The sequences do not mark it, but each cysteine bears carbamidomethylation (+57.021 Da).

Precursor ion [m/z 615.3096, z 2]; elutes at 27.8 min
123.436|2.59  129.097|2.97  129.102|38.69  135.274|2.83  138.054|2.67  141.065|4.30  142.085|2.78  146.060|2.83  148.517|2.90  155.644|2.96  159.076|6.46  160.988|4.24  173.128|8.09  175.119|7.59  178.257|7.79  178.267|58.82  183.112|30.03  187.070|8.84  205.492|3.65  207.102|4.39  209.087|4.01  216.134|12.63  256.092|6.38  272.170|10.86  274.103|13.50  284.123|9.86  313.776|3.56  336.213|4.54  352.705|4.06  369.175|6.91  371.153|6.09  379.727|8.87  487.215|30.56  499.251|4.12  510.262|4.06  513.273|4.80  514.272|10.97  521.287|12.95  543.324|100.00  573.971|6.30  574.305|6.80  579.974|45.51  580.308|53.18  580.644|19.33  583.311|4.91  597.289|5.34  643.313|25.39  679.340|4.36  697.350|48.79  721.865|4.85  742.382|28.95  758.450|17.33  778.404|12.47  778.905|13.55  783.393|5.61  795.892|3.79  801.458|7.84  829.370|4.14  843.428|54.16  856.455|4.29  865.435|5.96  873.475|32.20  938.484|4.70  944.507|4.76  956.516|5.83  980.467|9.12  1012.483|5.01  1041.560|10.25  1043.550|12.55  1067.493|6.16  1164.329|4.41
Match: GESLTVENQPR
Estimated confidence: 0.99
Not ruled out: none in contention
Monoisotopic mass: 1228.6048 Da; Precursor error: -0.1 ppm; Matched intensity: 22%; Cleavages seen: 8 of 10; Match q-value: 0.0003; Residues whose order the peaks leave open: G1-E2, N8-Q9
What each peak is:
175.119,y1+ +R
272.170,y2+ +P
514.272,y4+ +NQ
643.313,y5+ +E
742.382,y6+ +V
843.428,y7+ +T
956.516,y8+ +L
1043.550,y9+ +S
187.070,b2+ +GE
274.103,b3+ +S
513.273,y9-H2O++
256.092,b3-H2O+
369.175,b4-H2O+
159.076,a2+

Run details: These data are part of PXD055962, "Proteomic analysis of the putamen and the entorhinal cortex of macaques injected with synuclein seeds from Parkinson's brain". Conditions of this sample: organism: Papio (baboon). The protease used was trypsin. The spectra come from Orbitrap Fusion Lumos, and fragmentation was by HCD.